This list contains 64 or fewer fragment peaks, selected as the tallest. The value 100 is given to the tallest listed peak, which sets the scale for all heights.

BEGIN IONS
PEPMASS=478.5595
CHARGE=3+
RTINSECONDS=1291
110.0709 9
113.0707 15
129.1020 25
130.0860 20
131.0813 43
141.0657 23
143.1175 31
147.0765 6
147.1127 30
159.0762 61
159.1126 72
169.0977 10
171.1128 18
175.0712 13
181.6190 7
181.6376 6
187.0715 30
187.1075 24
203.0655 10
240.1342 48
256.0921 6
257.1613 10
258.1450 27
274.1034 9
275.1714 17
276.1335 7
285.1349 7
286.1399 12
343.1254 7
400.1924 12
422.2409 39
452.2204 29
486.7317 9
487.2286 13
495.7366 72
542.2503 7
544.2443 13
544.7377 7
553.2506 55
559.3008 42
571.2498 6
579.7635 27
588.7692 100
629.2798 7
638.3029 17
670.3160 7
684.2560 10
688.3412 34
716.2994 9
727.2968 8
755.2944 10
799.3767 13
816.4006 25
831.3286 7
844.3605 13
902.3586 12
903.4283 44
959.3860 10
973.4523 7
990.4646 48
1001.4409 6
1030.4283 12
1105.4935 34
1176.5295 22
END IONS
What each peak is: 147.1127 -> y1 +K, 275.1714 -> y2 +Q, 422.2409 -> y3 +F, 559.3008 -> y4 +H, 688.3412 -> y5 +E, 816.4006 -> y6 +Q, 903.4283 -> y7 +S, 452.2204 -> y7(2+), 990.4646 -> y8 +S, 495.7366 -> y8(2+), 1105.4935 -> y9 +D, 553.2506 -> y9(2+), 1176.5295 -> y10 +A, 588.7692 -> y10(2+), 638.3029 -> y11(2+) +V, 159.0762 -> b2 +AS, 258.1450 -> b3 +V, 129.1020 -> y1-H2O, 130.0860 -> y1-NH3, 257.1613 -> y2-H2O, 799.3767 -> y6-NH3, 400.1924 -> y6-NH3(2+), 486.7317 -> y8-H2O(2+), 544.2443 -> y9-H2O(2+), 544.7377 -> y9-NH3(2+), 579.7635 -> y10-H2O(2+), 141.0657 -> b2-H2O, 240.1342 -> b3-H2O, 571.2498 -> b11-H2O(2+), 131.0813 -> a2, 143.1175 -> int VA-CO, 147.0765 -> int SS-CO, 159.1126 -> int SV-CO, 169.0977 -> int SV-H2O, 171.1128 -> int VA, 175.0712 -> int SS, 187.0715 -> int AD, 187.1075 -> int SV, 203.0655 -> int DS, 256.0921 -> int ADS-H2O, 274.1034 -> int ADS, 276.1335 -> int FQ, 285.1349 -> int HF, 286.1399 -> int VAD, 110.0709 -> immonium H
Candidate peptides:
- ASVADSSQEHFQK	0.99
Elemental formula: C60H92N18O23
Calculated mass: 1432.6583 Da
Precursor mass error: -1.1 ppm
Cleavages seen: 11 of 12
Order not fixed by the main ion series: A1-S2

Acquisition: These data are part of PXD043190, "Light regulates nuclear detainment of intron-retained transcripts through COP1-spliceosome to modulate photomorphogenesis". The sample was sourced from Arabidopsis thaliana. The enzyme used for digestion was trypsin. Acquired on Orbitrap Fusion with HCD.